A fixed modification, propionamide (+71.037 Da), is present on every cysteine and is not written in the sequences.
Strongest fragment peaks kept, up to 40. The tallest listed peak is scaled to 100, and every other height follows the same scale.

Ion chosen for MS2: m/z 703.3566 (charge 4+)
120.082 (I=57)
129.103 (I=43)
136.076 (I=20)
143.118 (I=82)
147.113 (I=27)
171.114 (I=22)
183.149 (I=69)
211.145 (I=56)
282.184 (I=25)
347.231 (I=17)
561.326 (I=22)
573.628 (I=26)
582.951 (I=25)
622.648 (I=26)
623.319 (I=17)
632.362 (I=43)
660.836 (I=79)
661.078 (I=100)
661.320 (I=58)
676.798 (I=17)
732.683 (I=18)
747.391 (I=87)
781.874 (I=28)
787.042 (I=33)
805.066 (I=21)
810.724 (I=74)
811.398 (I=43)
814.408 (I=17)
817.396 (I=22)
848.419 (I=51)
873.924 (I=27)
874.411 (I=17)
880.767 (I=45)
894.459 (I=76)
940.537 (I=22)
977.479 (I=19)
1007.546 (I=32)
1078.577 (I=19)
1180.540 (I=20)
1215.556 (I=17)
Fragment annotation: 120.08 imm(F); 129.10 y1-H2O; 136.08 imm(Y); 143.12 a2; 147.11 y1; 171.11 b2; 183.15 internal-LP-CO; 211.15 internal-LP; 282.18 internal-PLA; 347.23 y3; 561.33 y5; 632.36 y6; 732.68 y19+++; 747.39 y7; 781.87 y14-NH3++; 787.04 y20+++; 810.72 y21+++; 848.42 y22+++; 880.77 y23+++; 894.46 y8; 1007.55 y9; 1078.58 y10
First choice: GLPLAYNKDMQEDKEALFDAVDTVK [very high, 99%]
Explained intensity: 62% | Backbone bonds with an ion: 13 of 24 | From protein: Argininosuccinate lyase (argH, A0A1M6E606) | Order taken from the database: G1-L2, N7-E15, V21-D22, T23-V24

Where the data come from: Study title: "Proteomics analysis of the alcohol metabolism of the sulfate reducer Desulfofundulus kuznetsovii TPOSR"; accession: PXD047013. organism=Desulfofundulus sp. TPOSR. The sample: strain: TPOSR (DSM 110707); genome: GCF_011393055.1; material: cells; treatment: lactate (20 mM) as electron donor; time: mid-exponential phase. Digestion protease: trypsin. Mass spectrometer: Orbitrap Exploris 480. Fragmentation method: HCD.